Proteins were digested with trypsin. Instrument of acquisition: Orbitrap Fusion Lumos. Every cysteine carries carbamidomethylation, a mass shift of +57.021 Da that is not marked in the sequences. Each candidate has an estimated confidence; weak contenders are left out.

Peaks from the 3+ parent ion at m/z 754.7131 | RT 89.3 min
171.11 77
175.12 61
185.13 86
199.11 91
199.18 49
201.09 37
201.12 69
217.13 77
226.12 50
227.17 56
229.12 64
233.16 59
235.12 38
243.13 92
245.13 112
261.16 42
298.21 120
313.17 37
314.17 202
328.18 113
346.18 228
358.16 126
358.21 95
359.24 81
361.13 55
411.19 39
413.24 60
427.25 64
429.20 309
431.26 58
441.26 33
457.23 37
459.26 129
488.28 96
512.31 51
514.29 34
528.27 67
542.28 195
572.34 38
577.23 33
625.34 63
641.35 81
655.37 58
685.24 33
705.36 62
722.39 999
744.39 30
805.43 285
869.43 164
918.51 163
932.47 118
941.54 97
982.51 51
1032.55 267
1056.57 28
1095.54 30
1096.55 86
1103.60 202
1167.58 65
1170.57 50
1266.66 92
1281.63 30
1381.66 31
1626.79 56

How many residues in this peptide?
Length: 20 residues.

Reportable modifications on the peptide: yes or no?
Yes, this peptide carries oxidation on M14.

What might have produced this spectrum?
TPFLLSGTDYANLM[Oxidation]PHELAR
Est. probability: 99%
Also possible: none in contention

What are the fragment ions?
175.12 y1, 359.24 y3, 488.28 y4, 625.34 y5, 313.17 y5++, 722.39 y6, 869.43 y7, 982.51 y8, 1096.55 y9, 1167.58 y10, 199.11 b2, 346.18 b3, 459.26 b4, 572.34 b5, 932.47 b9, 1095.54 b10, 705.36 y6-NH3, 805.43 y7-CH4SO, 918.51 y8-CH4SO, 1032.55 y9-CH4SO, 1103.60 y10-CH4SO, 1266.66 y11-CH4SO, 1626.79 y15-CH4SO, 171.11 a2, 431.26 a4, 314.17 internal ELA, 358.21 internal PFL, 361.13 internal SGTD

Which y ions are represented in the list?
y1, y3, y4, y5, y6, y7, y8, y9 and y10.

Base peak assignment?
Ion: y6. m/z: 722.39. Corresponds to the last 6 residues (PHELAR), charge 1+.

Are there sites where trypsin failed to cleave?
Zero missed sites.